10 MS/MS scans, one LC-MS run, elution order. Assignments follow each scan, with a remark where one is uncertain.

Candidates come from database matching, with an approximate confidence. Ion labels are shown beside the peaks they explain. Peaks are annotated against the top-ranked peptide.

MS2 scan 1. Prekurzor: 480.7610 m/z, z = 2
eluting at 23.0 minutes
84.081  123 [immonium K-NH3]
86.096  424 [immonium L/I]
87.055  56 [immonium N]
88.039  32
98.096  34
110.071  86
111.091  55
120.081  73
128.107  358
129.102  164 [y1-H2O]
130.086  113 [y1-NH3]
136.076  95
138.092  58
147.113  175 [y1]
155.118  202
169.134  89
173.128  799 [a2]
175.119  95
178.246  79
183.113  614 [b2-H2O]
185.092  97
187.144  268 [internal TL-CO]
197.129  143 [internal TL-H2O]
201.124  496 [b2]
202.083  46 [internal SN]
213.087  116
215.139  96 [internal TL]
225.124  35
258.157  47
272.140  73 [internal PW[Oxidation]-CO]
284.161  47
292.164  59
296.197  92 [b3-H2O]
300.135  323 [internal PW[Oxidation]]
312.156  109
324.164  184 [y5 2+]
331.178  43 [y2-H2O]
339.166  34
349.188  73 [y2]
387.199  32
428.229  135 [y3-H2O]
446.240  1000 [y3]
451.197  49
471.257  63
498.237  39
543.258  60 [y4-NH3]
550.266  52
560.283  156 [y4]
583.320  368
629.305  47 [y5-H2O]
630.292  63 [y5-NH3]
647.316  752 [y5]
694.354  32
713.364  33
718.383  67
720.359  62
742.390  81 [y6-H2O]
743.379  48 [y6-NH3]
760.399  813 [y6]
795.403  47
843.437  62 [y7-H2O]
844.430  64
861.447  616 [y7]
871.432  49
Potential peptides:
* VTLSNPW[Oxidation]K, probability 75%
Observed mass: 959.507 Da

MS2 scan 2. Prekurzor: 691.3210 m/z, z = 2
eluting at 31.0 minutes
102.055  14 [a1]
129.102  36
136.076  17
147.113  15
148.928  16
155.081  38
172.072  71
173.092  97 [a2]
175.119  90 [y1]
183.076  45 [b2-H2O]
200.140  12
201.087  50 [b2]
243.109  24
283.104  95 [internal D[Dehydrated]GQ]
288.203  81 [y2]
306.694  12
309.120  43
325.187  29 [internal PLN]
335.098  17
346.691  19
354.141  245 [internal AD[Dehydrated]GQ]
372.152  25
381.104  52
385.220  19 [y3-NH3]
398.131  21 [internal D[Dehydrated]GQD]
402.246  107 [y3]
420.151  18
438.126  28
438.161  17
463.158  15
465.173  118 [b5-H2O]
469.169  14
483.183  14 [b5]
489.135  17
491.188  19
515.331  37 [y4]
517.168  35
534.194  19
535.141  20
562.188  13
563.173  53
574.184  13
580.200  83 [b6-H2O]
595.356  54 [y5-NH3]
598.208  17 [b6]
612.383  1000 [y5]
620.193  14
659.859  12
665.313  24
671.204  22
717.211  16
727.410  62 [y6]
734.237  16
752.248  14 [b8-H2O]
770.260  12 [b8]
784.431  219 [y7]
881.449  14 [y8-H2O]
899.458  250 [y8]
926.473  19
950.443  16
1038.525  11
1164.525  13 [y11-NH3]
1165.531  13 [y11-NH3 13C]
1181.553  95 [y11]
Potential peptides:
* EAD[Dehydrated]GQDGDPLNIR, probability 85%
Molecular formula: C56H88N18O23; Intensity explained: 78%; Observed mass: 1380.627 Da

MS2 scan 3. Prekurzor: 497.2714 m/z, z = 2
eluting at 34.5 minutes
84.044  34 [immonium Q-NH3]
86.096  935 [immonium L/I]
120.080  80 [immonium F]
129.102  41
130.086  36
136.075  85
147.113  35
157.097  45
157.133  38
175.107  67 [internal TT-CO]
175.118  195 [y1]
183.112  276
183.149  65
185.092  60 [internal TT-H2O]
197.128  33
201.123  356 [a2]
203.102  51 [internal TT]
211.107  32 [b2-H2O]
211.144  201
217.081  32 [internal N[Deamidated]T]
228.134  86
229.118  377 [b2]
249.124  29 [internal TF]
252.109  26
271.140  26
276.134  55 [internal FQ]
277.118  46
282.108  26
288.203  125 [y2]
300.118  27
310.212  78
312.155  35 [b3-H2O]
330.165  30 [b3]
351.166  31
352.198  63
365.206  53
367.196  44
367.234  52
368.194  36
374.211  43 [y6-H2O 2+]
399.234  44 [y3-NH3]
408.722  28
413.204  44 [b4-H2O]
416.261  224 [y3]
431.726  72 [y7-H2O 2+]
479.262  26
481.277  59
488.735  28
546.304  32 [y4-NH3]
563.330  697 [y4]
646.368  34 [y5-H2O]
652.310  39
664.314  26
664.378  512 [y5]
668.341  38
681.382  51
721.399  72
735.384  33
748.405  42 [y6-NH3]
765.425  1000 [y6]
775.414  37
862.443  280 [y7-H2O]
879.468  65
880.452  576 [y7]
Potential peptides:
* LN[Deamidated]TTFQLR, probability 98%
Molecular formula: C44H72N12O14; Intensity explained: 76%; Observed mass: 992.528 Da

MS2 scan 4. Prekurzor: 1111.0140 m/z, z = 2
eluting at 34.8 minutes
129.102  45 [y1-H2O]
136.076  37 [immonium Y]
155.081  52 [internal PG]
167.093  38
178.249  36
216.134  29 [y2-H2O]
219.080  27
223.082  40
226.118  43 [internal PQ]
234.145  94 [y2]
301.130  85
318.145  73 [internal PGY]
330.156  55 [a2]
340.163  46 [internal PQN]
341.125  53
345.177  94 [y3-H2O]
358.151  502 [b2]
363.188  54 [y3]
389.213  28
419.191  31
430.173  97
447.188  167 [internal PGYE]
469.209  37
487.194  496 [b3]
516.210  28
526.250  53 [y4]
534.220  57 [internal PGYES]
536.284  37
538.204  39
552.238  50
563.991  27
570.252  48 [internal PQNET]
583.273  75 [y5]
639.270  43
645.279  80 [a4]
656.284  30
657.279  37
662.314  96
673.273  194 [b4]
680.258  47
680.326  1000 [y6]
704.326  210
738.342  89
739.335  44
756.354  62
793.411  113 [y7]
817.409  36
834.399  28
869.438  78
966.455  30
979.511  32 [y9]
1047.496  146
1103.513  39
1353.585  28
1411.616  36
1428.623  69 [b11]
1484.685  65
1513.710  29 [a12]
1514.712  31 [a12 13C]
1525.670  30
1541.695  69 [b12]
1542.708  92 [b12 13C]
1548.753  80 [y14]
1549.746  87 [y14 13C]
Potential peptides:
* YH[Carbamidomethyl]EWPQNETSVIPGYESK, probability 60%
* [Carbamidomethyl]-YHEWPQNETSVIPGYESK, probability 15%
Too few site-determining ions to place the modification firmly.
Observed mass: 2220.013 Da

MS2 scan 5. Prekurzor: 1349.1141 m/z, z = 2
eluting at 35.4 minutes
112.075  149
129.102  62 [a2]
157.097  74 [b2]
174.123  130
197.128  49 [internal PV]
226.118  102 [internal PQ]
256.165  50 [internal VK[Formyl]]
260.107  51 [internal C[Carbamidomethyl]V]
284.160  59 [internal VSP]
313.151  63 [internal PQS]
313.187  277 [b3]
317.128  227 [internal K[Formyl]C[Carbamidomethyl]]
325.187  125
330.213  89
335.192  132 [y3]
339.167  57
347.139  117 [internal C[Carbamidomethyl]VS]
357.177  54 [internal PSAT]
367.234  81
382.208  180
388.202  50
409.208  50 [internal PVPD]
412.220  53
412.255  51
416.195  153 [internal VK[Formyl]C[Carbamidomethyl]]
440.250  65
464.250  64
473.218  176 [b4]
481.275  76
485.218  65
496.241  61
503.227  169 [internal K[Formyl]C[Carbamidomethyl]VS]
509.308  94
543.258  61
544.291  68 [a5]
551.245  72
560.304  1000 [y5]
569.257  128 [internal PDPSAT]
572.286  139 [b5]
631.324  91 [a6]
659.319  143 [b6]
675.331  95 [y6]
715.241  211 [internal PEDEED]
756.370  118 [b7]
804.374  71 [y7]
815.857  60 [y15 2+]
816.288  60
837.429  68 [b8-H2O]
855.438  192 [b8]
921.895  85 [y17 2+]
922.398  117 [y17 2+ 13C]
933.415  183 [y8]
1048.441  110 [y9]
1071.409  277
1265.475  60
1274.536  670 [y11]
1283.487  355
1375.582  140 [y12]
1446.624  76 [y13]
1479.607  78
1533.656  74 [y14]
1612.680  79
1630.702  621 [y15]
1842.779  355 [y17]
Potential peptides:
* GVK[Formyl]C[Carbamidomethyl]VSPVPDPSATPEDEEDPQSTK, probability 90%
Molecular formula: C112H177N29O46S; Intensity explained: 73%; Observed mass: 2696.214 Da

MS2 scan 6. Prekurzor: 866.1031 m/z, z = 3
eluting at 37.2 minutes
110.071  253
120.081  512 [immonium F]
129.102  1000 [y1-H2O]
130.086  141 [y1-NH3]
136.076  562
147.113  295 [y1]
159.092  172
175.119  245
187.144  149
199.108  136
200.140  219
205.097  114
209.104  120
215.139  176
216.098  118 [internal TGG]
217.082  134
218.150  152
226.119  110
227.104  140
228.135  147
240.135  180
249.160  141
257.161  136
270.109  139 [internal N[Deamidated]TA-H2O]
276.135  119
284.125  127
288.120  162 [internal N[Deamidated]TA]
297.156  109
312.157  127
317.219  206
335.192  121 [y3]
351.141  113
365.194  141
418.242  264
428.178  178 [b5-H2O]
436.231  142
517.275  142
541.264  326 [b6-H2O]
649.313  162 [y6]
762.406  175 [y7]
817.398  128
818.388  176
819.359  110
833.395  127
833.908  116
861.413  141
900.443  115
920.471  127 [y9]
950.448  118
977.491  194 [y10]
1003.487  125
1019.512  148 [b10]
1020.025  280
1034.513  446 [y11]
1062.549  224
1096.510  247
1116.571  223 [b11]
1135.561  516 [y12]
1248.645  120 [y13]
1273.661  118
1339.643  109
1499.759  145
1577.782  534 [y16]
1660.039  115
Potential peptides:
* GTN[Deamidated]TAIGFQKPMTITGGGTLNAESTK, probability 80%
Observed mass: 2595.287 Da

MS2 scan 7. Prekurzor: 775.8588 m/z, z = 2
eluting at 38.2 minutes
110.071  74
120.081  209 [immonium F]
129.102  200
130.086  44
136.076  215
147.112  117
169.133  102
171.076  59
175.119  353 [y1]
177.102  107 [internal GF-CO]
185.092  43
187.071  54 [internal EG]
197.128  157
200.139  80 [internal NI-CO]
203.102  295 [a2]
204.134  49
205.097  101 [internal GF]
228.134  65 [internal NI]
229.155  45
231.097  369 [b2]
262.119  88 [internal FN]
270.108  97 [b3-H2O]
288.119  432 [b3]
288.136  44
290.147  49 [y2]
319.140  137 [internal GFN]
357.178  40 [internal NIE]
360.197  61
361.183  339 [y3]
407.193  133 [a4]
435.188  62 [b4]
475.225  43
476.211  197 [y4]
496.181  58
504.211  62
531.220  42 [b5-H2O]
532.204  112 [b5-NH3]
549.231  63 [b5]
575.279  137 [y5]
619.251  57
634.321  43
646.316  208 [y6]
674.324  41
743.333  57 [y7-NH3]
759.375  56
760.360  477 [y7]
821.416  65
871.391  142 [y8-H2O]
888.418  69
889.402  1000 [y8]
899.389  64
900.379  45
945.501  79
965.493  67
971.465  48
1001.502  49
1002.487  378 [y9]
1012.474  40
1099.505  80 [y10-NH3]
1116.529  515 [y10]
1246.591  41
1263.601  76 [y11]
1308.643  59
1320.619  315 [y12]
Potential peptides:
* TEGFNIENAVDAN[Deamidated]R, probability 99%
Molecular formula: C64H99N19O26; Intensity explained: 76%; Observed mass: 1549.703 Da

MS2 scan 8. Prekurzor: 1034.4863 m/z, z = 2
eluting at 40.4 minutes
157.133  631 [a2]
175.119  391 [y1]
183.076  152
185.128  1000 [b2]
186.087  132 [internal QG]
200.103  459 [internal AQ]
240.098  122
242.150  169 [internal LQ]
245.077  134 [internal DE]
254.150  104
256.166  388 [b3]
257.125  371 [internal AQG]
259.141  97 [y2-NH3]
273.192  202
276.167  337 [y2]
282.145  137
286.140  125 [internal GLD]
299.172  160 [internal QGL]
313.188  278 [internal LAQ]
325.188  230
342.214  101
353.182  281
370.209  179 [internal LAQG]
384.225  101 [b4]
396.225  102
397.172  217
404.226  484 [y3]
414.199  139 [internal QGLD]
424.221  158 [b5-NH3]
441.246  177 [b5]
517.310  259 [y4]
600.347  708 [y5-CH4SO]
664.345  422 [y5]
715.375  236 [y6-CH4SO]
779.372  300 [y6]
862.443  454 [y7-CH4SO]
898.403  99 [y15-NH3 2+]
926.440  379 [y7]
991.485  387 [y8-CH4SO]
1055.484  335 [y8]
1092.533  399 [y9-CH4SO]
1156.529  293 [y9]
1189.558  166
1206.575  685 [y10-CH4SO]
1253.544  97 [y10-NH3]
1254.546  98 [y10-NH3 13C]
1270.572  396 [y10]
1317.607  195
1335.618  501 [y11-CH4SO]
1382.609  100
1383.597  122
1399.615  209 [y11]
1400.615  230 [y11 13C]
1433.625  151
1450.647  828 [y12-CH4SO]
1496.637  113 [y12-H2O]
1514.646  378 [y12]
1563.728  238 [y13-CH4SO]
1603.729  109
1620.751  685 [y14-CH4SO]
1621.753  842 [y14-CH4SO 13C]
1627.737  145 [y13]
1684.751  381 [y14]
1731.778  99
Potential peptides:
* ALAQGLDENTEFDM[Oxidation]LQTR, probability 99%
Molecular formula: C86H138N24O33S; Intensity explained: 86%; Observed mass: 2066.958 Da; Specificity: one end was not made by the enzyme

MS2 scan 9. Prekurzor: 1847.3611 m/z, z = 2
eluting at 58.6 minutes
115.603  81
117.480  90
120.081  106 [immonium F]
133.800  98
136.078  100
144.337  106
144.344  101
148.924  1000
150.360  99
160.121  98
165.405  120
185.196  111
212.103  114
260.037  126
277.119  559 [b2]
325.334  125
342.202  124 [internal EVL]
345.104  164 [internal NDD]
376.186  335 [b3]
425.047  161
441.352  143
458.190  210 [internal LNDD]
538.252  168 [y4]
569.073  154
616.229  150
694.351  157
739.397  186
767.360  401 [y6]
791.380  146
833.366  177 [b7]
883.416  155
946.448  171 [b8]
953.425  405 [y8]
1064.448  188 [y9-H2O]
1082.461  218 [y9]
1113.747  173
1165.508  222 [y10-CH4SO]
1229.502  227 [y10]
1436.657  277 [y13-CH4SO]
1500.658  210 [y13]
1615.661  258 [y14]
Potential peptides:
* FEVLNDDITFTIDGNTAVLN[Deamidated]GTIM[Oxidation]EGETQEDFK, probability 65%
* FEVLNDDITFTIDGNTAVLNGTIM[Oxidation]EGETQEDFK picked at isotope +1, probability 20%
A deamidated peptide is hard to tell from a heavier isotope of the unmodified one.
Observed mass: 3692.708 Da

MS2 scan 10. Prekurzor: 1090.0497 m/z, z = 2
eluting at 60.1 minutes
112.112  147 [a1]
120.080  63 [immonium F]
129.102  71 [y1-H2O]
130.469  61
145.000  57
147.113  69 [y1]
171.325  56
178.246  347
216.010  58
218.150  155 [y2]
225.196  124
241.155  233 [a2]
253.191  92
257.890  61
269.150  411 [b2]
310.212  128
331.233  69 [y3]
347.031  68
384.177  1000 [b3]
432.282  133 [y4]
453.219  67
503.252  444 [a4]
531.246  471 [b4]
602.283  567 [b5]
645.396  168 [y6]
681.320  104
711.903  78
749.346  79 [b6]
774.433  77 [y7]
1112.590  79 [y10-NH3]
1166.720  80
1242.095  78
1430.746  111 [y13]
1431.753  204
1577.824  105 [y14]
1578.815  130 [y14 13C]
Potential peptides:
* [Delta:H(2)C(2)]-IEDFAFSDVQNLENVTIAK, probability 90%
Intensity explained: 73%; Organism: Prevotella intermedia; Observed mass: 2178.085 Da

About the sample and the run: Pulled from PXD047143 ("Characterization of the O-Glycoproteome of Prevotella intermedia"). This one is from Prevotella intermedia ATCC 25611 = DSM 20706. Sample details: strain: ATCC 25611. Cleavage enzyme: trypsin. Acquisition instrument: Orbitrap Fusion Lumos.